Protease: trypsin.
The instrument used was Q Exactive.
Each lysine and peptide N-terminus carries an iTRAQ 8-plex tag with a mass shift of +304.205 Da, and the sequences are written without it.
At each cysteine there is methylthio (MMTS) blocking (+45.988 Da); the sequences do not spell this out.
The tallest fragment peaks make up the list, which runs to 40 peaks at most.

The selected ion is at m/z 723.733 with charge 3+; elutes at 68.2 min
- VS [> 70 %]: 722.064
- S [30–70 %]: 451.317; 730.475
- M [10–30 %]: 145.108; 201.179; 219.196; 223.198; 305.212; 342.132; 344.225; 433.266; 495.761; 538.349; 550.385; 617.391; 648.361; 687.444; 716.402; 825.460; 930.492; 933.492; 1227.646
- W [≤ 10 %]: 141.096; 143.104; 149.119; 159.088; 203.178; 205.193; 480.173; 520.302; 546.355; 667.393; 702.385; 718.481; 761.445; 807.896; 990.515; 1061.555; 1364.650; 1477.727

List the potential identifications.
QLALPEDSSVTGESK (high)

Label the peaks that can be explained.
451.32 is y1; 538.35 is y2; 667.39 is y3; 825.46 is y5; 433.27 is b1; 546.36 is b2; 617.39 is b3; 730.48 is b4; 1227.65 is b9-H2O; 305.21 is whole tag

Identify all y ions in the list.
y1, y2, y3 and y5.

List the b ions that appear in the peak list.
b1, b2, b3 and b4.